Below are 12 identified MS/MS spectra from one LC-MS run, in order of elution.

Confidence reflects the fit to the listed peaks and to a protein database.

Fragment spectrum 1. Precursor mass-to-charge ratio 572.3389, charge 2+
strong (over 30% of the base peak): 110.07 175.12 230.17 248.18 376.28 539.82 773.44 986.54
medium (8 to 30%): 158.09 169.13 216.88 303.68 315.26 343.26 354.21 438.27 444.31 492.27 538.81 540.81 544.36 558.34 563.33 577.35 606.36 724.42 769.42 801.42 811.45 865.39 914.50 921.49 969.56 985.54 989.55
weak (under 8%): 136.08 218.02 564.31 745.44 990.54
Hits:
1. (tmt)-ISQSQPVR (confident)
Precursor mass error: +1.9 ppm
Share of listed intensity explained: 35%
Stretches of unproven order: S2-Q3, S4-Q5, P6-V7
Ions assigned: [(158.09, "y(1)-NH3"), (175.12, "y(1)"), (230.17, "cleaved tag"), (315.26, "a(1)"), (343.26, "b(1)"), (354.21, "y(3)-NH3"), (558.34, "b(3)"), (563.33, "precursor-H2O(2+)"), (745.44, "a(5)"), (773.44, "b(5)"), (801.42, "y(7)"), (969.56, "b(7)")]

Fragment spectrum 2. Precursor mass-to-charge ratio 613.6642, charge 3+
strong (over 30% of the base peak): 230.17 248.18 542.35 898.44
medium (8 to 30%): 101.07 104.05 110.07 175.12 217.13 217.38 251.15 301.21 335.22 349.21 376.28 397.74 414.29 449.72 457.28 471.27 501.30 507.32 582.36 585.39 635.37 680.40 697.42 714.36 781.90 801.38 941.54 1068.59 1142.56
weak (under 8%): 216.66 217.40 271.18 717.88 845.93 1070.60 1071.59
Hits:
1. (tmt)-RDPVPFPSGSSGPGPR (probable)
Precursor mass error: +3.8 ppm
Share of listed intensity explained: 39%
Stretches of unproven order: R1-D2, P3-V4, G9-P15
Ions assigned: [(175.12, "y(1)"), (230.17, "cleaved tag"), (251.15, "b(2)(2+)"), (349.21, "b(4)(2+)"), (397.74, "b(5)(2+)"), (449.72, "y(10)(2+)"), (471.27, "b(6)(2+)"), (501.30, "b(2)"), (680.40, "b(4)-NH3"), (697.42, "b(4)"), (714.36, "y(8)"), (801.38, "y(9)"), (898.44, "y(10)"), (941.54, "b(6)"), (1142.56, "y(12)")]

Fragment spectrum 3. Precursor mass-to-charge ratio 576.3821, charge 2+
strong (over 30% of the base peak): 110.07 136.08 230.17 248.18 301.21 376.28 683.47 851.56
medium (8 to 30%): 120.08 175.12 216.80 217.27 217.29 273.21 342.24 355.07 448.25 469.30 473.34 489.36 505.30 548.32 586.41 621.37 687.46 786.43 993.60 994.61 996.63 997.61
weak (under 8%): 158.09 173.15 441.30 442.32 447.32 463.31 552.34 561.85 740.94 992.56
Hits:
1. (tmt)-APAPPLK(tmt) (probable)
Precursor mass error: +1.5 ppm
Share of listed intensity explained: 49%
Stretches of unproven order: P2-A3
Ions assigned: [(230.17, "cleaved tag"), (273.21, "a(1)"), (301.21, "b(1)"), (342.24, "y(4)(2+)"), (376.28, "y(1)"), (441.30, "a(3)"), (469.30, "b(3)"), (489.36, "y(2)"), (586.41, "y(3)"), (683.47, "y(4)"), (851.56, "y(6)")]

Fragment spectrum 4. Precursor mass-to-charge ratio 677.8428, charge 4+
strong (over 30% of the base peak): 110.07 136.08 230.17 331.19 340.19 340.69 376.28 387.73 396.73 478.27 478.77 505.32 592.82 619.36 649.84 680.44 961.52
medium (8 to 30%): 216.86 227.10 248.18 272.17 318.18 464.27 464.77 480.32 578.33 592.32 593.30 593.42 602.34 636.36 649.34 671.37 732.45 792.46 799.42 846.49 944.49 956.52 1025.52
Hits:
1. (tmt)-LHISPSNM(ox)TNQNTPEYMEK(tmt) (probable)
Precursor mass error: +2.6 ppm
Share of listed intensity explained: 35%
Stretches of unproven order: L1-H2, I3-T13, P14-E15
Ions assigned: [(110.07, "H immonium"), (136.08, "Y immonium"), (230.17, "cleaved tag"), (376.28, "y(1)"), (480.32, "b(2)"), (505.32, "y(2)"), (636.36, "y(3)"), (799.42, "y(4)"), (846.49, "b(6)-H2O"), (961.52, "b(7)-NH3"), (1025.52, "y(6)")]

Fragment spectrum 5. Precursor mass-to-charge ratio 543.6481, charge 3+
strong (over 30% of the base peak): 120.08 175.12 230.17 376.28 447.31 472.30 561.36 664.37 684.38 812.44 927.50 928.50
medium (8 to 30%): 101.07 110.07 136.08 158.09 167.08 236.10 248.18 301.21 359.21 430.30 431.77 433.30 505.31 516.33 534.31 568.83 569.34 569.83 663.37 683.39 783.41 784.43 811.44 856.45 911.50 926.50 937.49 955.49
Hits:
1. (tmt)-EIPDPSSINAK(tmt) (confident)
Precursor mass error: +2.3 ppm
Share of listed intensity explained: 41%
Protein: Plasma membrane calcium-transporting ATPase 2 (Atp2b2, P11506)
Stretches of unproven order: P3-D4, P5-S7
Ions assigned: [(230.17, "cleaved tag"), (359.21, "b(1)"), (376.28, "y(1)"), (447.31, "y(2)"), (472.30, "b(2)"), (561.36, "y(3)"), (684.38, "b(4)"), (927.50, "a(7)"), (937.49, "b(7)-H2O"), (955.49, "b(7)")]

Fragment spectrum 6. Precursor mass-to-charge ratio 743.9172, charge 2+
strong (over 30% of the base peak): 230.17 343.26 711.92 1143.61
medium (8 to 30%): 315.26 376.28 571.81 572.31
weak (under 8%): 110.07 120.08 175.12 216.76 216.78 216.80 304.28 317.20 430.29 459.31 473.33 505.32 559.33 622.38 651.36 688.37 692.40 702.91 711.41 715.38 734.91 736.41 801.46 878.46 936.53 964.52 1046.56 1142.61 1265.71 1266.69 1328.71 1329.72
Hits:
1. (tmt)-SLEEIYM(ox)K(tmt) (probable)
Precursor mass error: +2.9 ppm
Share of listed intensity explained: 47%
Protein: Protein IMPACT (Impact, Q5GFD9)
Stretches of unproven order: none
Ions assigned: [(230.17, "cleaved tag"), (317.20, "b(1)"), (376.28, "y(1)"), (430.29, "b(2)"), (459.31, "y(2)-CH4SO"), (559.33, "b(3)"), (622.38, "y(3)-CH4SO"), (688.37, "b(4)"), (711.92, "precursor-CH4SO(2+)"), (734.91, "precursor-H2O(2+)"), (801.46, "b(5)"), (936.53, "a(6)"), (964.52, "b(6)")]

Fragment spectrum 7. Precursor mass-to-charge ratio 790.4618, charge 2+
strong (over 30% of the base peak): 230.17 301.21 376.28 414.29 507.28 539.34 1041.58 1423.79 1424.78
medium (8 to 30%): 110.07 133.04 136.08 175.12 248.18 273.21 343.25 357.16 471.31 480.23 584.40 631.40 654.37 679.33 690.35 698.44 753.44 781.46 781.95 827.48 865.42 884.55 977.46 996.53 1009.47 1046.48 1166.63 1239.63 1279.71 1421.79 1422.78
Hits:
1. (tmt)-ALGLNEVDYK(tmt) (confident)
Precursor mass error: +4.3 ppm
Share of listed intensity explained: 62%
Stretches of unproven order: none
Ions assigned: [(136.08, "Y immonium"), (230.17, "cleaved tag"), (273.21, "a(1)"), (301.21, "b(1)"), (376.28, "y(1)"), (414.29, "b(2)"), (471.31, "b(3)"), (539.34, "y(2)"), (584.40, "b(4)"), (654.37, "y(3)"), (698.44, "b(5)"), (753.44, "y(4)"), (781.46, "precursor-H2O(2+)"), (781.95, "precursor-NH3(2+)"), (827.48, "b(6)"), (996.53, "y(6)"), (1041.58, "b(8)"), (1166.63, "y(8)"), (1279.71, "y(9)")]

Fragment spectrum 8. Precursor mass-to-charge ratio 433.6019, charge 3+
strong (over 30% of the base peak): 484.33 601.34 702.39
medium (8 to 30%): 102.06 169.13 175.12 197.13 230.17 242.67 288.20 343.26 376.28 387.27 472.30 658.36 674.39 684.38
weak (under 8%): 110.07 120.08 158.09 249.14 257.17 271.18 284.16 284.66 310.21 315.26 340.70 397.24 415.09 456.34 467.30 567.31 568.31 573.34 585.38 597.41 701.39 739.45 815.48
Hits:
1. (tmt)-LEETLPVIR (confident)
Precursor mass error: +2.3 ppm
Share of listed intensity explained: 84%
Protein: ATPase Get3 (Get3, G3V9T7)
Stretches of unproven order: none
Ions assigned: [(102.06, "E immonium"), (158.09, "y(1)-NH3"), (169.13, "internal PV-CO"), (175.12, "y(1)"), (197.13, "internal PV"), (230.17, "cleaved tag"), (242.67, "y(4)(2+)"), (271.18, "y(2)-NH3"), (288.20, "y(2)"), (310.21, "internal LPV"), (315.26, "a(1)"), (343.26, "b(1)"), (387.27, "y(3)"), (467.30, "y(4)-NH3"), (472.30, "b(2)"), (484.33, "y(4)"), (573.34, "a(3)"), (597.41, "y(5)"), (601.34, "b(3)"), (674.39, "a(4)"), (684.38, "b(4)-H2O"), (702.39, "b(4)"), (815.48, "b(5)")]

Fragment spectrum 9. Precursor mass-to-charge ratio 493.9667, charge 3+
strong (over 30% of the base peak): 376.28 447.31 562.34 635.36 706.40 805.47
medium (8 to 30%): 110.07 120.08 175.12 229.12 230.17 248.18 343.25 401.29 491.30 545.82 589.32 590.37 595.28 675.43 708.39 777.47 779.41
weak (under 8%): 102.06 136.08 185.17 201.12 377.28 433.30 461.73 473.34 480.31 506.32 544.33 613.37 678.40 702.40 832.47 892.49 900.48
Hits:
1. (tmt)-LYEAVIDAK(tmt) (confident)
Precursor mass error: +2.2 ppm
Share of listed intensity explained: 69%
Protein: DmX-like protein 1 (Dmxl1, A0A8I5ZU67)
Stretches of unproven order: none
Ions assigned: [(102.06, "E immonium"), (136.08, "Y immonium"), (201.12, "internal ID-CO"), (229.12, "internal ID"), (230.17, "cleaved tag"), (343.25, "b(1)"), (376.28, "y(1)"), (447.31, "y(2)"), (506.32, "b(2)"), (544.33, "y(3)-H2O"), (562.34, "y(3)"), (635.36, "b(3)"), (675.43, "y(4)"), (678.40, "a(4)"), (706.40, "b(4)"), (777.47, "a(5)"), (805.47, "b(5)")]

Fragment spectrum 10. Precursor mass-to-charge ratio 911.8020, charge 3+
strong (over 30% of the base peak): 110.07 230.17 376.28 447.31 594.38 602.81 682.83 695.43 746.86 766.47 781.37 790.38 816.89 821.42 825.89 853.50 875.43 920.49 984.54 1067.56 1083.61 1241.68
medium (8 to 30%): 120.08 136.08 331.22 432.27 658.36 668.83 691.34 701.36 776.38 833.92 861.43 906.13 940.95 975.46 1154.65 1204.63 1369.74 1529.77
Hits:
1. (tmt)-TTPEYVFHC(cam)QSAVMSATFAK(tmt) (confident)
Precursor mass error: +4.9 ppm
Share of listed intensity explained: 95%
Protein: Cytoplasmic dynein 1 intermediate chain 2 (Dync1i2, Q62871)
Stretches of unproven order: P3-E4
Ions assigned: [(110.07, "H immonium"), (120.08, "F immonium"), (136.08, "Y immonium"), (230.17, "cleaved tag"), (331.22, "b(1)"), (376.28, "y(1)"), (432.27, "b(2)"), (447.31, "y(2)"), (594.38, "y(3)"), (602.81, "b(8)(2+)"), (658.36, "b(4)"), (682.83, "b(9)(2+)"), (695.43, "y(4)"), (746.86, "b(10)(2+)"), (766.47, "y(5)"), (781.37, "b(11)-H2O(2+)"), (790.38, "b(11)(2+)"), (816.89, "b(12)-H2O(2+)"), (821.42, "b(5)"), (825.89, "b(12)(2+)"), (833.92, "y(13)(2+)"), (853.50, "y(6)"), (875.43, "b(13)(2+)"), (906.13, "precursor-NH3(3+)"), (920.49, "b(6)"), (940.95, "b(14)(2+)"), (975.46, "b(15)-H2O(2+)"), (984.54, "y(7)"), (1067.56, "b(7)"), (1083.61, "y(8)"), (1154.65, "y(9)"), (1204.63, "b(8)"), (1241.68, "y(10)"), (1369.74, "y(11)"), (1529.77, "y(12)")]

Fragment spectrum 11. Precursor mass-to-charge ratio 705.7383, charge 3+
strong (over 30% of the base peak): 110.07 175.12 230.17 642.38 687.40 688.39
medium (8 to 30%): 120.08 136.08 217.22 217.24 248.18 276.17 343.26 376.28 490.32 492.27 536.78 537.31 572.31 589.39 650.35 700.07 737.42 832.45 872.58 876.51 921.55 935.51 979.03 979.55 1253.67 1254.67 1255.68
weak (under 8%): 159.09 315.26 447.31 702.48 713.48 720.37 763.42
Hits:
1. (tmt)-IC(cam)LTDHFK(tmt)PLWAR (probable)
Precursor mass error: +3.1 ppm
Share of listed intensity explained: 35%
Protein: Ubiquitin-fold modifier-conjugating enzyme 1 (Ufc1, Q6BBI8)
Stretches of unproven order: C2-D5, H6-K8, P9-A12
Ions assigned: [(110.07, "H immonium"), (120.08, "F immonium"), (159.09, "W immonium"), (175.12, "y(1)"), (230.17, "cleaved tag"), (315.26, "a(1)"), (343.26, "b(1)"), (642.38, "y(5)"), (700.07, "precursor-NH3(3+)"), (737.42, "b(8)(2+)"), (832.45, "b(5)")]

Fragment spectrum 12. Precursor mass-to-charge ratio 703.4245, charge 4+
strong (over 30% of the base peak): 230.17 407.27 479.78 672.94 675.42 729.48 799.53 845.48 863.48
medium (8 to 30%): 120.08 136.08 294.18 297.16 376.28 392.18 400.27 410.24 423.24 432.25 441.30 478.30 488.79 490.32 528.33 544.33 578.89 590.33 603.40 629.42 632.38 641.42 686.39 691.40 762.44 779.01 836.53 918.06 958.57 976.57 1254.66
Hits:
1. (tmt)-NLSFATIYDVLSTK(tmt)PVLNK(tmt) (confident)
Precursor mass error: +4.5 ppm
Share of listed intensity explained: 65%
Protein: Acid ceramidase (Asah1, Q6P7S1)
Stretches of unproven order: N1-S3, P15-V16
Ions assigned: [(120.08, "F immonium"), (136.08, "Y immonium"), (230.17, "cleaved tag"), (376.28, "y(1)"), (392.18, "internal IYD"), (400.27, "y(5)(2+)"), (490.32, "y(2)"), (544.33, "b(3)"), (578.89, "y(6)(2+)"), (603.40, "y(3)"), (629.42, "y(7)(2+)"), (672.94, "y(8)(2+)"), (691.40, "b(4)"), (729.48, "y(9)(2+)"), (762.44, "b(5)"), (779.01, "y(10)(2+)"), (799.53, "y(5)"), (836.53, "y(11)(2+)"), (845.48, "b(6)-H2O"), (863.48, "b(6)"), (918.06, "y(12)(2+)"), (958.57, "b(7)-H2O"), (976.57, "b(7)"), (1254.66, "b(9)")]

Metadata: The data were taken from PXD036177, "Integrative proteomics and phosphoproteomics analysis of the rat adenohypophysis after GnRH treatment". Source organism: Rattus norvegicus. Sample details: material: adenohypophysis; multiplexed conditions: negative control and GnRH (gonadorelin) treated. Peptides were produced with trypsin as the protease. Precursors were fragmented using HCD; instrument: Q Exactive HF.